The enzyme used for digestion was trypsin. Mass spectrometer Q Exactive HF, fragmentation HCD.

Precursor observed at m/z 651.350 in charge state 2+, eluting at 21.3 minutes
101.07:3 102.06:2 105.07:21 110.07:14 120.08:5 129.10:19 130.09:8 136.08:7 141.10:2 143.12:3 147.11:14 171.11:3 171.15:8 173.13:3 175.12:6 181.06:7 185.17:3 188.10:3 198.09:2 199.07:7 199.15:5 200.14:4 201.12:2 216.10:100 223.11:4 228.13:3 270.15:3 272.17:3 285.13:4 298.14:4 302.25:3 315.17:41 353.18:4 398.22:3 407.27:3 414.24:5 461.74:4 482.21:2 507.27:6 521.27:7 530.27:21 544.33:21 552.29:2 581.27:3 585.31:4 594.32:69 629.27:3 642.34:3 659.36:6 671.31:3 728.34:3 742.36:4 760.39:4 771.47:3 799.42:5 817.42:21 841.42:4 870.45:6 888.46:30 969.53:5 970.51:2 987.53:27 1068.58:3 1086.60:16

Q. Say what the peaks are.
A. y1 +K (147.11), y3 +FI (407.27), y4 +H (544.33), y5 +N[+0.9840] (659.36), y6 +T (760.39), y7 +G (817.42), y8 +A (888.46), y9 +V (987.53), y10 +V (1086.60), b2 +SQ (216.10), b3 +V (315.17), b4 +V (414.24), y1-H2O (129.10), y1-NH3 (130.09), y7-H2O (799.42), y8-H2O (870.45), y9-H2O (969.53), y9-NH3 (970.51), y10-H2O (1068.58), b2-H2O (198.09), b2-NH3 (199.07), b3-NH3 (298.14), a2 (188.10), precursor-H2O++ (642.34), int VA-CO (143.12), int VA (171.11), int VV-CO (171.15), int VV (199.15), int QV-CO (200.14), int QV (228.13), int HF (285.13), int HFI (398.22), Q immonium (101.07), H immonium (110.07), F immonium (120.08)

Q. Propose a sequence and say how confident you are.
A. SQVVAGTN[+0.9840]HFIK
Confidence: high, 99%

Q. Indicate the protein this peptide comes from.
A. Cystatin domain-containing protein (A0A9L0TL07), residues 162 to 173 (shared; other genes: 8).